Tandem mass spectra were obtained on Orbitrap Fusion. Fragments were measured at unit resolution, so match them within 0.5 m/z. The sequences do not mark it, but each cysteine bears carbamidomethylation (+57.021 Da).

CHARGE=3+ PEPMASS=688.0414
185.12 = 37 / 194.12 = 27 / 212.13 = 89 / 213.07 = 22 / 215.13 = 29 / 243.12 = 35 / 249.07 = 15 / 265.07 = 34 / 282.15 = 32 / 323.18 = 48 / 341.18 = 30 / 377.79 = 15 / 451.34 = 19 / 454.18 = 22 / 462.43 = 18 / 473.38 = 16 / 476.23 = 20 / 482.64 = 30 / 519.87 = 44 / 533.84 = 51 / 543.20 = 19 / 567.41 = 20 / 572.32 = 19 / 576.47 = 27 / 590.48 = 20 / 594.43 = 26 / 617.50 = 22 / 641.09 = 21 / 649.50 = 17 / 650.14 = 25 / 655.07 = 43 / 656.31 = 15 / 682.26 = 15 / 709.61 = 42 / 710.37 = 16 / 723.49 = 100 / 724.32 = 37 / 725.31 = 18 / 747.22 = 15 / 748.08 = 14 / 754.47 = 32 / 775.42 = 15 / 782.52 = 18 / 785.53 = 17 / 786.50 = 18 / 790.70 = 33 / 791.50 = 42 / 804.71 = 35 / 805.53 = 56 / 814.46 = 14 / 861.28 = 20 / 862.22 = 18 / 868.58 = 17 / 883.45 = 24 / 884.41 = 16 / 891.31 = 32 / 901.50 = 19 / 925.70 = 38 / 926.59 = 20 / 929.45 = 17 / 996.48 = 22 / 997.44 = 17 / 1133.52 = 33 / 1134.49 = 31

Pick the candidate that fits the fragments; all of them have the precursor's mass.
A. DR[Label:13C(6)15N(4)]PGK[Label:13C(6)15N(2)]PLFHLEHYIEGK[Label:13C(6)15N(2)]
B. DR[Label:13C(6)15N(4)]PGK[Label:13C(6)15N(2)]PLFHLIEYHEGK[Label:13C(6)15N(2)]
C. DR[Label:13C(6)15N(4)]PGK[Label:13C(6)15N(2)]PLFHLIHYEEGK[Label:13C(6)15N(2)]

A, which is DR[Label:13C(6)15N(4)]PGK[Label:13C(6)15N(2)]PLFHLEHYIEGK[Label:13C(6)15N(2)].

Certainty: secure, 99%
Ion assignments: 194.12 is y2-H2O | 212.13 is y2 | 265.07 is b2-NH3 | 282.15 is b2 | 341.18 is y3 | 377.79 is y6(2+) | 454.18 is y4 | 482.64 is b12(3+) | 533.84 is b9(2+) | 543.20 is y13(3+) | 567.41 is y9(2+) | 572.32 is b5 | 590.48 is b10(2+) | 594.43 is y15(3+) | 641.09 is y10(2+) | 655.07 is b11(2+) | 682.26 is precursor-H2O(3+) | 723.49 is b12(2+) | 754.47 is y6 | 782.52 is b7 | 883.45 is y7 | 884.41 is y7 13C | 891.31 is y15(2+) | 929.45 is b8 | 996.48 is y8 | 997.44 is y8 13C | 1133.52 is y9